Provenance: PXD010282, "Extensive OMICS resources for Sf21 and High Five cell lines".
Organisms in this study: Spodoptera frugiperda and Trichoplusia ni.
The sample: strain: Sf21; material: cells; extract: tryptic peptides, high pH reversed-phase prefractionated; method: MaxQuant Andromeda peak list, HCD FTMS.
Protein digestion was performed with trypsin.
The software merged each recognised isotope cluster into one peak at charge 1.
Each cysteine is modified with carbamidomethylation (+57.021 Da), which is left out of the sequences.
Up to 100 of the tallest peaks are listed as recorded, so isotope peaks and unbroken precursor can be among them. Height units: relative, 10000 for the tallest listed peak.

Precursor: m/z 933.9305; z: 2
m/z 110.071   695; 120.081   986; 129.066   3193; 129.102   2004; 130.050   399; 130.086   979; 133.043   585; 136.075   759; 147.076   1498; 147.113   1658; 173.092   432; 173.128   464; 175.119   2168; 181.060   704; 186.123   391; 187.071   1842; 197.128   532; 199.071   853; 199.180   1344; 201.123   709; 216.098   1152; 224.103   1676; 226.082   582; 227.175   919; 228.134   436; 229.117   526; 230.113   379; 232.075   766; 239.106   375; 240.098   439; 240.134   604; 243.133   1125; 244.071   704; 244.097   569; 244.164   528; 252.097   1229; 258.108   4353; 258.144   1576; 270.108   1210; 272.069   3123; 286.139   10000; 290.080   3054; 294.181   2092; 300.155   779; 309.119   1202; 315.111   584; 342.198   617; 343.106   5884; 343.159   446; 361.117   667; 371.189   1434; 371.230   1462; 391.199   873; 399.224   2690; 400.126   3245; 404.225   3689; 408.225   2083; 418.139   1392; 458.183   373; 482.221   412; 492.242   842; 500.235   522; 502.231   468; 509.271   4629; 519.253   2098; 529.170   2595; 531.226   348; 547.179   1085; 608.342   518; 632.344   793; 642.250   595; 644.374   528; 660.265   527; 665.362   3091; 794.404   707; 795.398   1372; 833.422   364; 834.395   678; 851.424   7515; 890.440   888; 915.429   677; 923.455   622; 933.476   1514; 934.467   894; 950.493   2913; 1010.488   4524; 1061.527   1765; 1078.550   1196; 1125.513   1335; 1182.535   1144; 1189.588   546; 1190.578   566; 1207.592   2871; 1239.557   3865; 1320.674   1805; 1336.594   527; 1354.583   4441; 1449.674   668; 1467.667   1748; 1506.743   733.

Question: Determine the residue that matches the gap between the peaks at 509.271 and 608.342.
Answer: Difference 99.071, in line with valine (V) (residue mass 99.068).

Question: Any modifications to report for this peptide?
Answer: No, none to report.

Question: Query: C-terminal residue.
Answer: Lysine [K].

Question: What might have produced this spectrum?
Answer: ECAGEIEQVGEGVTNFK
Estimated probability: 99%
Competing matches: none

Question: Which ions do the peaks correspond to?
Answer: immonium F at 120.08, internal AG at 129.07, y1-H2O at 129.10, y1-NH3 at 130.09, immonium C(cam) at 133.04, y1 at 147.11, internal VT-CO at 173.13, internal GE at 187.07, internal VT at 201.12, internal TN at 216.10, internal QV at 228.13, internal EQ-CO at 230.11, internal CA at 232.08, internal EQ-H2O at 240.10, internal GVT-H2O at 240.13, internal EI at 243.13, internal EQ at 258.11, internal GVT at 258.14, b2-H2O at 272.07, internal VGE at 286.14, b2 at 290.08, y2 at 294.18, internal GEI at 300.16, b3-H2O at 343.11, internal VGEG at 343.16, b3 at 361.12, y3-NH3 at 391.20, b4-H2O at 400.13, y3 at 408.23, b4 at 418.14, y4-NH3 at 492.24, internal EIEQ at 500.24, y4 at 509.27, b5-H2O at 529.17, b5 at 547.18, y5 at 608.34, b6-H2O at 642.25, b6 at 660.27, y6 at 665.36, y7 at 794.40, y8-NH3 at 834.40, y8 at 851.42, y9 at 950.49, y10-NH3 at 1061.53, y10 at 1078.55, y11-H2O at 1189.59, y11-NH3 at 1190.58, y11 at 1207.59, y12 at 1320.67, y14 at 1506.74

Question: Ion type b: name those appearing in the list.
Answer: b2, b3, b4, b5 and b6.

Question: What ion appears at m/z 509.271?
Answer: At m/z 509.271: y4, corresponding to the last 4 residues (TNFK), charge 1+.

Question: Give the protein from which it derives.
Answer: Synaptic vesicle membrane protein VAT-1 homolog-like isoform X1 (LOC118265748, A0A9R0EHE4, Spodoptera frugiperda), residues 111 to 127; number of other genes with the same peptide: 2.